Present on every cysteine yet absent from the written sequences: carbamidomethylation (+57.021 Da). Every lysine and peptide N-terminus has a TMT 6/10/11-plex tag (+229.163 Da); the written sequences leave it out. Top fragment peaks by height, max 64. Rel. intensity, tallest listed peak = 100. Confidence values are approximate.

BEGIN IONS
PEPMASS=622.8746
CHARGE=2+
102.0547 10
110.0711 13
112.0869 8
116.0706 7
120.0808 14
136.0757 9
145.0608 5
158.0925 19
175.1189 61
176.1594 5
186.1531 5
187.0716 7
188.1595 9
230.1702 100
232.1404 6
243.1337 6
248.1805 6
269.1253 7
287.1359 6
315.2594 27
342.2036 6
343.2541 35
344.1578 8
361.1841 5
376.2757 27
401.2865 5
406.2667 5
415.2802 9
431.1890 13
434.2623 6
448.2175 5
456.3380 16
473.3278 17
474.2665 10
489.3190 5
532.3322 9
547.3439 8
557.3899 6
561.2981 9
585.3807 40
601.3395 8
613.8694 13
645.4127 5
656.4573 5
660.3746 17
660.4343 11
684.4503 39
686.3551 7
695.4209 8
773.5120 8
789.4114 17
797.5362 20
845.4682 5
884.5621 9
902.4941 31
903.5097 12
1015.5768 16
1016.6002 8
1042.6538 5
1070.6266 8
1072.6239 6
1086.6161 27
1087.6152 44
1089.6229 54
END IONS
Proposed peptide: LLEVLSGER
Reliability: weak
Next best: LLEVISGER [weak]
These differ only by I and L, which have the same mass.
Neutral mass: 1243.735 Da
Annotated peaks for the first candidate:
230.17: cleaved tag
175.12: y1
585.38: b3
684.45: b4
343.25: b1
902.49: y8
315.26: a1
797.54: b5
158.09: y1-NH3
789.41: y7
660.37: y6
456.34: b2
431.19: y4-NH3
613.87: prec-H2O++
102.05: immonium E
561.30: y5
884.56: b6
1070.63: b8
344.16: y3-NH3
112.09: immonium R-NH3
187.07: internal GE
342.20: internal LEV
287.14: y2-NH3
557.39: a3
243.13: internal LE
448.22: y4
656.46: a4
361.18: y3
145.06: internal SG

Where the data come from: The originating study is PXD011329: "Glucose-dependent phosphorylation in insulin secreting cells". The sample is from Rattus norvegicus. Sample details: strain: INS-1E; material: cell lysate; medium: Krebs-Ringer bicarbonate HEPES buffer; multiplexed conditions: high glucose 16.7 mM and low glucose 2.5 mM at 5, 30 and 60 min. enzyme=trypsin. Data acquired on LTQ Orbitrap Elite.